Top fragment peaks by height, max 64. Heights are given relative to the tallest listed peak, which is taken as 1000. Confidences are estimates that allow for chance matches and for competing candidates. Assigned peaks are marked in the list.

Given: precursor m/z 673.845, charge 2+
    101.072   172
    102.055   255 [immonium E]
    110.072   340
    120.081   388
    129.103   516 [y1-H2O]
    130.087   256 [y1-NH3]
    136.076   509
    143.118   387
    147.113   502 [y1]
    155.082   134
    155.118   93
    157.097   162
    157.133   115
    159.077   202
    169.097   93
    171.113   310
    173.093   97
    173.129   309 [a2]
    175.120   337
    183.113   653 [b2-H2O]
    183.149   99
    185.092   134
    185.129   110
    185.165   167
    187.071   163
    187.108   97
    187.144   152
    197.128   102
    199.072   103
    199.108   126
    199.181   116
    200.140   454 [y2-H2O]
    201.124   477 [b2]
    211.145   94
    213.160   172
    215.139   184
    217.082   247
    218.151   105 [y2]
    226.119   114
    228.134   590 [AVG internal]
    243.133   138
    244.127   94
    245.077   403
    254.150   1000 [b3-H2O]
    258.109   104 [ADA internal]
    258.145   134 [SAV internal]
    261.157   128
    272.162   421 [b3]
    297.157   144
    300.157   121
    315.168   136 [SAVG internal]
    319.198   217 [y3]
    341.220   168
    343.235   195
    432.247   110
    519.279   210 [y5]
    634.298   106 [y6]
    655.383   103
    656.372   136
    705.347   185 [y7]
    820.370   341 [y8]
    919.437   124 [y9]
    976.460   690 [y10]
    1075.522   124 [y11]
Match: LSAVGVDADAETAK
How sure: 99%
Formula: C56H95N15O23
Explained intensity: 52%
Observed mass: 1345.675 Da
Peptide ends: one end was not made by the enzyme
Stretches of unproven order: L1-S2, A10-E11

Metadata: Species listed for the study: Caenorhabditis elegans and Homo sapiens. Cleavage enzyme: trypsin. Instrument used: Q Exactive HF. Fragmentation used: HCD.